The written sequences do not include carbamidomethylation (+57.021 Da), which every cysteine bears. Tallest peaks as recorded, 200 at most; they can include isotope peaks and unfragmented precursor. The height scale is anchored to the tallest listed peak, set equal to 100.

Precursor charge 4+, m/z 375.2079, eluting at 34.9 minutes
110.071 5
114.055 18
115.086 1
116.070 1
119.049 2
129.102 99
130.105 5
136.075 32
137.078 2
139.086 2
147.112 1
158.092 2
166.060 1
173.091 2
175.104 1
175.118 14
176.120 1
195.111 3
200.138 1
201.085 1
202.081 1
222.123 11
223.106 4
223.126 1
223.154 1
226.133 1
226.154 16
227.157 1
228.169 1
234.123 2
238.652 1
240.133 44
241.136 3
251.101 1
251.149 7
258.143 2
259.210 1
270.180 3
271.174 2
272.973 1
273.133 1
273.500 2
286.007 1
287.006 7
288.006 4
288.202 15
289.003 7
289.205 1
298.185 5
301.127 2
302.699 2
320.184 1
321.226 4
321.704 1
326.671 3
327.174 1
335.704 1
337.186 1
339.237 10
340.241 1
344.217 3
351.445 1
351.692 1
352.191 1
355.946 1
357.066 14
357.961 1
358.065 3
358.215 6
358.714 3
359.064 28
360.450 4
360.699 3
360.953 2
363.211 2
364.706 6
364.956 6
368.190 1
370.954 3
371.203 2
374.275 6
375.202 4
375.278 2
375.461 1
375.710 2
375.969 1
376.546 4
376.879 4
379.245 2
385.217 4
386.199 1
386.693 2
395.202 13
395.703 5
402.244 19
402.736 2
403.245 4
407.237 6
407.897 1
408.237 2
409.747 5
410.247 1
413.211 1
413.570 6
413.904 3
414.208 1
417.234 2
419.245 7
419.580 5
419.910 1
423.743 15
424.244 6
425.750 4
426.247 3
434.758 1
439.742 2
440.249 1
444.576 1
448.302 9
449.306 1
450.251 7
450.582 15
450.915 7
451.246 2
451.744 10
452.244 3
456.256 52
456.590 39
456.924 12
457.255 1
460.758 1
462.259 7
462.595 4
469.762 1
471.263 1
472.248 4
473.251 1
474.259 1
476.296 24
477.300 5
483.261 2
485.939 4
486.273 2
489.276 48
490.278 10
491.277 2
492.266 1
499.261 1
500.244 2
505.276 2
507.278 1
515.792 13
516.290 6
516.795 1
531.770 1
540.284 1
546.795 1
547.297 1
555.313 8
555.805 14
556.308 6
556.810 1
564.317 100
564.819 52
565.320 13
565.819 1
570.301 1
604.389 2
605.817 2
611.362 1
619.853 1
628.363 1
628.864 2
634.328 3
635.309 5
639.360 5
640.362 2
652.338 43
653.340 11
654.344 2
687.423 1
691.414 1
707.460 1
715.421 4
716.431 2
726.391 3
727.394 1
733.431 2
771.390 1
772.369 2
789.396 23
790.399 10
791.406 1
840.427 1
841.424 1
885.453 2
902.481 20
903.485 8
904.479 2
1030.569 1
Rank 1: [Acetyl]-AEKPKLHYSNIR, very high, 99%
Elemental formula: C67H108N20O19
Monoisotopic mass: 1496.8100 Da
Precursor mass error: -5.0 ppm
Matched intensity: 60%
Bonds covered: 11 of 11
Source protein: Glutathione S-transferase A2 (GSTA2, P09210)
Position in protein: 2-13
Species: Homo sapiens
Peak labels:
110.071: immonium H
114.055: b1
136.075: immonium Y
137.078: immonium Y M+1
158.092: y1-NH3
175.118: y1
176.120: y1 M+1
202.081: int SN
223.106: int YS-CO
223.154: int LH-CO
226.154: int KP
227.157: int KP M+1
240.133: int EK-H2O
241.136: int EK-H2O M+1
251.101: int YS
251.149: int LH
258.143: int EK
271.174: y2-NH3
273.133: int HY-CO
288.202: y2
289.205: y2 M+1
301.127: int HY
326.671: y5++
327.174: y5++ M+1
337.186: b8+++
339.237: int PKL
340.241: int PKL M+1
370.954: p-NH3++++
371.203: p-NH3++++ M+1
379.245: int KLH
385.217: y3-NH3
386.199: y6-H2O++
386.693: y6-NH3++
395.202: y6++
395.703: y6++ M+1
402.244: y3
403.245: y3 M+1
419.245: y10+++
419.580: y10+++ M+1
419.910: y10+++ M+2
423.743: b7++
424.244: b7++ M+1
451.744: y7++
452.244: y7++ M+1
462.259: y11+++
462.595: y11+++ M+1
471.263: y4-H2O
472.248: y4-NH3
473.251: y4-NH3 M+1
476.296: int PKLH
477.300: int PKLH M+1
489.276: y4
490.278: y4 M+1
491.277: y4 M+2
505.276: b8++
507.278: y8-NH3++
515.792: y8++
516.290: y8++ M+1
516.795: y8++ M+2
555.313: y9-H2O++
555.805: y9-NH3++
556.308: y9-NH3++ M+1
556.810: y9-NH3++ M+2
564.317: y9++
564.819: y9++ M+1
565.320: y9++ M+2
565.819: y9++ M+3
605.817: b10++
619.853: y10-NH3++
628.363: y10++
634.328: y5-H2O
635.309: y5-NH3
639.360: int PKLHY
640.362: int PKLHY M+1
652.338: y5
653.340: y5 M+1
654.344: y5 M+2
691.414: b6-H2O
726.391: int PKLHYS
727.394: int PKLHYS M+1
771.390: y6-H2O
772.369: y6-NH3
789.396: y6
790.399: y6 M+1
791.406: y6 M+2
885.453: y7-NH3
902.481: y7
903.485: y7 M+1
1030.569: y8

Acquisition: Species of origin: Homo sapiens. The enzyme used for digestion was trypsin. Which fragmentation method? HCD.